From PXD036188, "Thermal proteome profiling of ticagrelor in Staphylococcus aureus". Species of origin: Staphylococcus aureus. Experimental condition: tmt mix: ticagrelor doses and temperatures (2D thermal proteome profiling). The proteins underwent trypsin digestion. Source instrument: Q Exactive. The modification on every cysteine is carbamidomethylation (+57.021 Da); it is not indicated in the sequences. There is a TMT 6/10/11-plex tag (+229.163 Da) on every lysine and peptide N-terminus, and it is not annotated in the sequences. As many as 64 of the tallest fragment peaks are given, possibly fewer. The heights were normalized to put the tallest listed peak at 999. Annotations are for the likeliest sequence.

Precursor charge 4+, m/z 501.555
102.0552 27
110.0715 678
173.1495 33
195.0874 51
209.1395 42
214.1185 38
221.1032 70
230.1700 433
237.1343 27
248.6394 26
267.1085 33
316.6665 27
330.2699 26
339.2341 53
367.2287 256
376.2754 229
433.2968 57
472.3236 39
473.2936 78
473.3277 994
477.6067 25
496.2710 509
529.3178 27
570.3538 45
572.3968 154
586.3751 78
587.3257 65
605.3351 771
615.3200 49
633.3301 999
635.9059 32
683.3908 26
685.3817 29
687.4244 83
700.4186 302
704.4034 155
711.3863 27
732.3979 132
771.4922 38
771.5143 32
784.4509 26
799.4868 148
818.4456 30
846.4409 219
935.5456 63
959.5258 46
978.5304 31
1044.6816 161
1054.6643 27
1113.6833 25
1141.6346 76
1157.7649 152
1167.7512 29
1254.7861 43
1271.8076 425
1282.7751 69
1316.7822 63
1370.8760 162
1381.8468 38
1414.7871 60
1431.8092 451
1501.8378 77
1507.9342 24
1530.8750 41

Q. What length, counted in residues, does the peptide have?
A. 11 residues in total.

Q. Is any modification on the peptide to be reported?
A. Nope.

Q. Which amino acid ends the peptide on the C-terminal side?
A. The residue is lysine (K).

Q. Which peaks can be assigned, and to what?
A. Imm-E (102.06) | Imm-H (110.07) | internal HV-CO (209.14) | internal VN (214.12) | whole tag (230.17) | internal HV (237.13) | b2²⁺ (248.64) | internal EH (267.11) | a1 (339.23) | b1 (367.23) | y1 (376.28) | internal KD (473.29) | y2 (473.33) | b2 (496.27) | y3 (572.40) | internal LKD (586.38) | a3 (605.34) | b3-H2O (615.32) | b3 (633.33) | y4 (687.42) | internal NLKD (700.42) | a4 (704.40) | b4 (732.40) | a5 (818.45) | b5 (846.44) | b6 (959.53) | y5 (1044.68) | y6 (1157.76) | y7-NH3 (1254.79) | y7 (1271.81) | b7 (1316.78) | y8 (1370.88) | b8-NH3 (1414.79) | b8 (1431.81) | y9 (1507.93) | b9 (1530.88)

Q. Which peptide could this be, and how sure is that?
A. {"HEHVNLKDVPK": "secure"}